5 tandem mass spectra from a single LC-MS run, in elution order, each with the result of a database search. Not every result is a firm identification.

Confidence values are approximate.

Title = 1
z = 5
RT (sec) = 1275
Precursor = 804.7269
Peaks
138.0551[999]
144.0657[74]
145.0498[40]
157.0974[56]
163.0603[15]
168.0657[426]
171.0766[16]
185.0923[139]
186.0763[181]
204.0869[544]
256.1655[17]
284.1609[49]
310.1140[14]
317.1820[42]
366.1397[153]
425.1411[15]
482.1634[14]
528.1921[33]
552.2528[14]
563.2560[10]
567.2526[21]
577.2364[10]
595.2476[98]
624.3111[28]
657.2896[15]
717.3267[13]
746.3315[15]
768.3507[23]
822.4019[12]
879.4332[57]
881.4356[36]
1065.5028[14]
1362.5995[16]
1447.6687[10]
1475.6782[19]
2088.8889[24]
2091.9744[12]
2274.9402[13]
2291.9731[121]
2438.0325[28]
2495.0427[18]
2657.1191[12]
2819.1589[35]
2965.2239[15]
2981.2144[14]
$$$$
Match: none found

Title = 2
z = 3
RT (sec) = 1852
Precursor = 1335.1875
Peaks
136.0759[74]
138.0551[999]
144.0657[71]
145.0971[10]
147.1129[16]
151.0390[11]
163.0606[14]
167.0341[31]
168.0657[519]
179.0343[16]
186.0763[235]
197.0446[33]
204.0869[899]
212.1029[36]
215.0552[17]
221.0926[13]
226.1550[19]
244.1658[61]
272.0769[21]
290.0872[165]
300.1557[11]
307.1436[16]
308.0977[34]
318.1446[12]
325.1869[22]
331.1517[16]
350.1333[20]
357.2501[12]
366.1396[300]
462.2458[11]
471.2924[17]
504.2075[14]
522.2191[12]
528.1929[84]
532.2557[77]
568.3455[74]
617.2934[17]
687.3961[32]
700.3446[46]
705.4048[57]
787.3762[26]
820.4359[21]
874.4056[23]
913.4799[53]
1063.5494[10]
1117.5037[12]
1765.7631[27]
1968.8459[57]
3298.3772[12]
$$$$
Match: LSC[Carbamidomethyl]N[Glycan:HexNAc4Hex5NeuGc2]SSGWSSPAPQC[Carbamidomethyl]K as its M+1 isotope 0.90
Annotated peaks: 138.0551 (HexNAc fragment oxonium); 144.0657 (HexNAc fragment oxonium); 147.1129 (y1+); 168.0657 (HexNAc-2H2O oxonium); 186.0763 (HexNAc-H2O oxonium); 204.0869 (HexNAc oxonium); 290.0872 (NeuGc-H2O oxonium); 307.1436 (y2+); 308.0977 (NeuGc oxonium); 366.1396 (HexHexNAc oxonium); 528.1929 (Hex2HexNAc oxonium); 532.2557 (y4+); 700.3446 (y6+); 787.3762 (y7+); 874.4056 (y8+); 1117.5037 (y10+); 1765.7631 (Y0+); 1968.8459 (Y1+)

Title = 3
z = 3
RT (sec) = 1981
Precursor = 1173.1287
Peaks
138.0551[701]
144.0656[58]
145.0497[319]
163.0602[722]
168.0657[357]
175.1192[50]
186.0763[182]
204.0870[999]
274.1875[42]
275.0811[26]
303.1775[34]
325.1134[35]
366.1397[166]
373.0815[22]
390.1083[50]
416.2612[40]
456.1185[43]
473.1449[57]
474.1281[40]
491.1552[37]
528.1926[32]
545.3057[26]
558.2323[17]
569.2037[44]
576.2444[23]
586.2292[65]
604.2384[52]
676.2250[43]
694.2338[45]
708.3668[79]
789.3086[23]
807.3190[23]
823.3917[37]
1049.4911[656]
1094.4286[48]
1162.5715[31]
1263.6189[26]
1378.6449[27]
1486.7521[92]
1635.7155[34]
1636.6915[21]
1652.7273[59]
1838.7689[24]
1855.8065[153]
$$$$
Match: C[Carbamidomethyl]N[Glycan:HexNAc2Hex9]DTIPEDYEIQR 0.90
Annotated peaks: 138.0551 (HexNAc fragment oxonium); 144.0656 (HexNAc fragment oxonium); 168.0657 (HexNAc-2H2O oxonium); 175.1192 (y1+); 186.0763 (HexNAc-H2O oxonium); 204.0870 (HexNAc oxonium); 275.0811 (b2+); 303.1775 (y2+); 366.1397 (HexHexNAc oxonium); 373.0815 (b3-NH3+); 390.1083 (b3+); 416.2612 (y3+); 473.1449 (b4-H2O+); 474.1281 (b4-NH3+); 491.1552 (b4+); 528.1926 (Hex2HexNAc oxonium); 545.3057 (y4+); 576.2444 (a5+); 586.2292 (b5-H2O+); 604.2384 (b5+); 708.3668 (y5+); 823.3917 (y6+); 1049.4911 (y8+); 1162.5715 (y9+); 1263.6189 (y10+); 1378.6449 (y11+); 1652.7273 (Y0+); 1855.8065 (Y1+)

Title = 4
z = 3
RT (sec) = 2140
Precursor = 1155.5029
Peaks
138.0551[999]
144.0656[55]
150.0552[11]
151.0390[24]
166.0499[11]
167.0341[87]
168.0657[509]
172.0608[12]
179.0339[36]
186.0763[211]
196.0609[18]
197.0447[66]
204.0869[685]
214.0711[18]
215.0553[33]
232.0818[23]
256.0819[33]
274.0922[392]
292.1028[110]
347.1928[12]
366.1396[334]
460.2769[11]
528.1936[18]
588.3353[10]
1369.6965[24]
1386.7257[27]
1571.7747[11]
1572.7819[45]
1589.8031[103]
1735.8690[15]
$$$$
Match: QELNNSLQLAEK with an N-glycan of about 2077 Da, composition not settled, taking the precursor as the M+1 isotope peak 0.90
Annotated peaks: 138.0551 (HexNAc fragment oxonium); 144.0656 (HexNAc fragment oxonium); 168.0657 (HexNAc-2H2O oxonium); 186.0763 (HexNAc-H2O oxonium); 204.0869 (HexNAc oxonium); 347.1928 (y3+); 366.1396 (HexHexNAc oxonium); 460.2769 (y4+); 528.1936 (Hex2HexNAc oxonium); 588.3353 (y5+); 1386.7257 (Y0+); 1589.8031 (Y1+); 1735.8690 (Y1+Fuc+)

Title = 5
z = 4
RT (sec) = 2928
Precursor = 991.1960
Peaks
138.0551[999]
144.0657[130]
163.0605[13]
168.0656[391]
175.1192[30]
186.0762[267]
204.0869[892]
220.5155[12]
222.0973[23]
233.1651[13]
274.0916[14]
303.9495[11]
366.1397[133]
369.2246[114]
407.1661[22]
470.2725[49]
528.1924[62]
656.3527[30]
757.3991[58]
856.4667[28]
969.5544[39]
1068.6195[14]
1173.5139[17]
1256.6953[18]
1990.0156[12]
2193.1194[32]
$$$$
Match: FINETESTVIVTWTPPR plus an N-glycan near 1972 Da; its composition is open 0.90
Annotated peaks: 138.0551 (HexNAc fragment oxonium); 144.0657 (HexNAc fragment oxonium); 168.0656 (HexNAc-2H2O oxonium); 175.1192 (y1+); 186.0762 (HexNAc-H2O oxonium); 204.0869 (HexNAc oxonium); 233.1651 (a2+); 366.1397 (HexHexNAc oxonium); 369.2246 (y3+); 470.2725 (y4+); 528.1924 (Hex2HexNAc oxonium); 656.3527 (y5+); 757.3991 (y6+); 856.4667 (y7+); 969.5544 (y8+); 1068.6195 (y9+); 1256.6953 (y11+); 1990.0156 (Y0+); 2193.1194 (Y1+)

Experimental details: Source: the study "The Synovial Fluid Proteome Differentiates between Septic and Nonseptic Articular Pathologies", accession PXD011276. Taxonomy: Equus caballus. Recorded for this sample: material: synovial fluid; health: osteochondrosis; extract: ProteoMiner low-abundance protein enrichment, on-bead tryptic digest. Protease for the digest: trypsin. Spectra from Q Exactive.